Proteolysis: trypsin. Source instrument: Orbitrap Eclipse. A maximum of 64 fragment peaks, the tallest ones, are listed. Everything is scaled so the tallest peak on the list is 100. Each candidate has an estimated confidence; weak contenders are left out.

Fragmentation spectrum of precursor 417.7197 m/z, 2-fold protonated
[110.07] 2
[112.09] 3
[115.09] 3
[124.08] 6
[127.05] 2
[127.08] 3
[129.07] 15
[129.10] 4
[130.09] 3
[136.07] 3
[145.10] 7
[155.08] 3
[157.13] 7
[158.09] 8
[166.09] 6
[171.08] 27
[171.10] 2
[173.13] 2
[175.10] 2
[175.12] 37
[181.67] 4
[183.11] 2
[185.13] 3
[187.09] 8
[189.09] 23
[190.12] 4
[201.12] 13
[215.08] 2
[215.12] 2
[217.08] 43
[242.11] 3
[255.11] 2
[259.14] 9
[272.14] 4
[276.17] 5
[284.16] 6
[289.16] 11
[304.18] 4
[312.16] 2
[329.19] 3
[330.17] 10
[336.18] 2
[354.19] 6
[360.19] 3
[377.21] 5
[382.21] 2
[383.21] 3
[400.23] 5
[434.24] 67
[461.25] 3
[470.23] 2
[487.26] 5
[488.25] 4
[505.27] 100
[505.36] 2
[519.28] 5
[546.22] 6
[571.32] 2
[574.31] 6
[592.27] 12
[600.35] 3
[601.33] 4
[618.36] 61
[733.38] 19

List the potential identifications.
TDLAGTTR
P(correct): 99%
Other contenders: -

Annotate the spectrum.
112.09 R-NH3 immonium
129.07 int(AG)
157.13 int(LA-CO)
158.09 y1-NH3
175.12 y1
185.13 int(LA)
189.09 a2
217.08 b2
259.14 y2-NH3
276.17 y2
312.16 b3-H2O
330.17 b3
360.19 y3-NH3
377.21 y3
434.24 y4
487.26 y5-H2O
488.25 y5-NH3
505.27 y5
600.35 y6-H2O
601.33 y6-NH3
618.36 y6
733.38 y7

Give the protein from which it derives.
Arginine biosynthesis bifunctional protein ArgJ (argJ, P9WPZ3), residues 2 to 9.

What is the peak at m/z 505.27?
That's y5 at m/z 505.27, in other words the last 5 residues (AGTTR), charge 1+.